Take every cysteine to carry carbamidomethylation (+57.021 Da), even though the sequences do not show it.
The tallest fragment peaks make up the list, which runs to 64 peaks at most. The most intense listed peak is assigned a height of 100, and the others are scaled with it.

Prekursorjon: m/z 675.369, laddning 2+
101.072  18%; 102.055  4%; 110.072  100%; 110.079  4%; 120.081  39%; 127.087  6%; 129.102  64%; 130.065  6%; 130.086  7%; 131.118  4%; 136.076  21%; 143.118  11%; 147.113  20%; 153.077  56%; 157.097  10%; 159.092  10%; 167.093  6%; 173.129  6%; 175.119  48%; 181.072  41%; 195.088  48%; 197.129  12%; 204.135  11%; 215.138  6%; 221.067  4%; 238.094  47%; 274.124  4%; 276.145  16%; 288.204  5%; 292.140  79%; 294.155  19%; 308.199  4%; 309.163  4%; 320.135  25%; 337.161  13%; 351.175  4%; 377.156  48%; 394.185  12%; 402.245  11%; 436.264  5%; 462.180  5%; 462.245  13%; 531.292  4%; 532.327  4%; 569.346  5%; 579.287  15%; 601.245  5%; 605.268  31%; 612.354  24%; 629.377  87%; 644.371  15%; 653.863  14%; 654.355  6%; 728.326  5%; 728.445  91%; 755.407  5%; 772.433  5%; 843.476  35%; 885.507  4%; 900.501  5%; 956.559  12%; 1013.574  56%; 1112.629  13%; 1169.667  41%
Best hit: [+43.0058]-HGVGLDVPPIFR 99%
Mods: carbamylation on the N-terminus
Fragment assignments:
110.072  immonium H
728.445  y(6)
629.377  y(5)
129.102  internal-GV-CO
1013.574  y(9)
153.077  a(1)
175.119  y(1)
238.094  b(2)
181.072  b(1)
1169.667  y(11)
120.081  immonium F
843.476  y(7)
612.354  y(5)-NH3
337.161  b(3)
956.559  y(8)
394.185  b(4)
197.129  internal-VP
157.097  internal-GV
309.163  a(3)
532.327  y(4)
308.199  internal-PPI

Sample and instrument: The biological source of the sample is Homo sapiens. Cleaved with trypsin. The spectra were recorded with HCD fragmentation.